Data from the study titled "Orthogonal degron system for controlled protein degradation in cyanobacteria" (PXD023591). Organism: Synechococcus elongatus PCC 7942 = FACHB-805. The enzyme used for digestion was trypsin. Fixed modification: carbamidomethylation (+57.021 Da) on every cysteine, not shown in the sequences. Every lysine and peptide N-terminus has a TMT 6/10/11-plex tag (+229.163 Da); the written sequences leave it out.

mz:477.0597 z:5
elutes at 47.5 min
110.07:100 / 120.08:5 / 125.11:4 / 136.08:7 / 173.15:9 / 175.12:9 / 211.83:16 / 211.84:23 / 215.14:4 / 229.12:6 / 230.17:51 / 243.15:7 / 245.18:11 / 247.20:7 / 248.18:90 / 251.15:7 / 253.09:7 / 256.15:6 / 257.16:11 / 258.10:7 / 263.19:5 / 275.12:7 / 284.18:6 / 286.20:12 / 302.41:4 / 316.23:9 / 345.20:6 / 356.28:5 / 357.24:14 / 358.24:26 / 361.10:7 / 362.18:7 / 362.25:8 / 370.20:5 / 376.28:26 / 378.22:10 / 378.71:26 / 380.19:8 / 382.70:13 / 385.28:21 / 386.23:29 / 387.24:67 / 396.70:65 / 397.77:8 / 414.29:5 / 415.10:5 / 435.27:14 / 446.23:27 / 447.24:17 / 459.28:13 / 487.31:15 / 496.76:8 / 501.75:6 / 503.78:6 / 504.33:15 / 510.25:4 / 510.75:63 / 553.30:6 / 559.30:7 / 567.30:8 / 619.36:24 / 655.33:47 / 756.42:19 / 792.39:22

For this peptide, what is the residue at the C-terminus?
Lysine, symbol K.

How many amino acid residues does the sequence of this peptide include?
Residues: 15.

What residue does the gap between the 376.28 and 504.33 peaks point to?
Gap of 128.05 observed, consistent with residue mass 128.06 for glutamine (Q).

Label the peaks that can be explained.
110.07 imm H
120.08 imm F
136.08 imm Y
229.12 VE internal
230.17 cleaved tag
251.15 LH internal
253.09 DH internal
275.12 HH internal
362.18 ELH-H2O internal
370.20 y4-NH3^2
376.28 y1
378.71 y4^2
380.19 ELH internal
396.70 b4^2
446.23 b5^2
447.24 y5^2
487.31 y2-NH3
501.75 b6-H2O^2
503.78 y6^2
504.33 y2
510.75 b6^2
559.30 y7-H2O^2
567.30 b7^2
619.36 y3
655.33 b3
756.42 y4
792.39 b4

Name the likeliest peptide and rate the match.
FYDHVEILELHHDQK
Probability: 0.99

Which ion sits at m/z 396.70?
The signal at m/z 396.70 is annotated b4^2: the first 4 residues (FYDH), charge 2+.